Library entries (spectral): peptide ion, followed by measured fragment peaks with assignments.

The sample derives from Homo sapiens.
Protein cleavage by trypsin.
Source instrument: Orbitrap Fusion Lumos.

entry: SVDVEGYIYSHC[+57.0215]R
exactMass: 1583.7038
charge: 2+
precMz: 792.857
m/z,интенсивность,отнесение
147.112,0.194,
159.092,0.269,
159.112,0.564,a2
175.118,0.218,y1
185.091,0.116,
187.107,0.648,b2
201.122,0.095,
212.103,0.122,
215.103,0.166,internal VD
215.139,0.159,
217.133,0.269,
226.119,0.129,
231.098,0.114,
245.127,0.108,
262.118,0.182,
302.134,1.000,b3
303.134,0.095,
328.152,0.107,
344.146,0.110,internal DVE
357.248,0.180,
373.209,0.113,a4
401.206,0.093,b4
413.166,0.095,
472.208,0.105,y3
512.227,0.107,
559.243,0.260,y4
722.305,0.641,y5
766.391,0.089,
767.388,0.140,
833.367,0.105,
835.386,0.412,y6
873.448,0.112,
913.489,0.101,
934.435,0.165,
964.512,0.148,
998.441,0.129,y7
1055.473,0.885,y8
1184.514,0.685,y9
1283.580,0.178,y10
1398.599,0.250,y11
Conf.: 0.99

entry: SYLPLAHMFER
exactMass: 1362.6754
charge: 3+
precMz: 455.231
m/z,интенсивность,отнесение
120.080,0.045,immonium F
136.075,0.140,immonium Y
141.102,0.060,
157.133,0.086,internal LA-CO
169.097,0.077,
175.118,0.138,y1
178.086,0.072,
183.149,0.479,internal LP-CO
185.128,0.067,internal LA
209.103,0.045,internal AH
211.144,0.263,internal LP
223.107,1.000,a2
251.103,0.225,b2
268.166,0.093,
282.182,0.070,internal PLA
360.168,0.130,y5++
394.233,0.158,
395.688,0.120,y6++
399.266,0.223,
407.732,0.095,
451.231,0.074,y3
452.230,0.106,y7++
500.757,0.406,y8++
542.321,0.078,
557.302,0.076,y9++
564.316,0.098,
582.272,0.187,y4
587.389,0.324,
590.846,0.087,
598.366,0.045,
677.400,0.140,
700.473,0.170,
719.332,0.308,y5
790.369,0.399,y6
797.525,0.148,
814.459,0.208,
903.453,0.186,y7
913.525,0.094,
1000.507,0.062,y8
1012.584,0.051,
Conf.: 0.99

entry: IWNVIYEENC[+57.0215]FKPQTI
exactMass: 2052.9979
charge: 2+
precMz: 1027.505
m/z,интенсивность,отнесение
159.091,0.108,immonium W
186.123,0.190,internal NV-CO
198.125,0.073,internal PQ-CO
214.119,0.074,internal NV
226.118,0.333,internal PQ
265.980,0.066,
272.175,0.268,a2
276.168,0.068,internal FK
292.383,0.066,
293.112,0.090,internal YE
300.170,0.741,b2
301.130,0.323,internal WN
307.314,0.065,
311.805,0.066,
327.167,0.177,internal PQT
327.206,0.149,
397.560,0.098,
400.195,0.197,internal WNV
414.214,1.000,b3
415.212,0.078,
422.153,0.124,internal YEE
428.195,0.084,
458.261,0.307,y4
468.262,0.119,
485.289,0.226,a4
513.283,0.420,b4
536.200,0.118,internal YEEN
586.356,0.351,y5
626.369,0.080,b5
684.515,0.080,
843.297,0.146,
893.460,0.084,y7
971.381,0.092,
1007.494,0.152,y8
1136.526,0.120,y9
1159.503,0.089,
1265.573,0.231,y10
1411.628,0.119,y11-NH3
1428.641,0.671,y11
1541.738,0.230,y12
Conf.: 0.99